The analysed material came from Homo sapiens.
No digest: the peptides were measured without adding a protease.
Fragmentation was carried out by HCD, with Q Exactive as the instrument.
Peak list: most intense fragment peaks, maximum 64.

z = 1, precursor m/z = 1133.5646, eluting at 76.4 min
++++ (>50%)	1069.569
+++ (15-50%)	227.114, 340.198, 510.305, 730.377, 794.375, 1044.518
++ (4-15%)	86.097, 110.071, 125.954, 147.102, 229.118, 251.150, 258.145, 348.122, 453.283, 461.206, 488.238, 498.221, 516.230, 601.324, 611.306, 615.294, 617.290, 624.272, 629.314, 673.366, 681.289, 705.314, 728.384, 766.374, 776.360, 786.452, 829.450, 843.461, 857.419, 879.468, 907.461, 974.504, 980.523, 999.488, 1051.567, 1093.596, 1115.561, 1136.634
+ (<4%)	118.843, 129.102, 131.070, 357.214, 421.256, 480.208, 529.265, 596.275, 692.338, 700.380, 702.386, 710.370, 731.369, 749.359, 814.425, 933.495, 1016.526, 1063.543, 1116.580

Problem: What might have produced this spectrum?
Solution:
1. AEM(ox)LYGLIHA	99%

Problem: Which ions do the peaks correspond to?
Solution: imm(L/I) (86.097); imm(H) (110.071); y2 (227.114); y3 (340.198); b3 (348.122); int. GLIH (421.256); y4 (453.283); b4 (461.206); y5 (510.305); a5 (596.275); b6-CH4SO (617.290); b5 (624.272); y6 (673.366); b6 (681.289); b7-CH4SO (730.377); b7-H2O (776.360); y7 (786.452); b7 (794.375); b8-CH4SO (843.461); a8 (879.468); b8 (907.461); y8 (933.495); b9-CH4SO (980.523); a9 (1016.526); b9 (1044.518); precursor-CH4SO (1069.569); precursor-H2O (1115.561)

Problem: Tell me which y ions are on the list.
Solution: y2, y3, y4, y5, y6, y7 and y8.

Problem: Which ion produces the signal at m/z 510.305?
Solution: The peak at m/z 510.305 is the ion y5, which here means the last 5 residues (GLIHA), charge 1+.

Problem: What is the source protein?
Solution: Casein kinase II subunit beta (CSNK2B, P67870), residues 76 to 85.

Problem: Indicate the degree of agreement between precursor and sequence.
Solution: Compared with the calculated m/z (1133.5660), the error amounts to -1.2 ppm.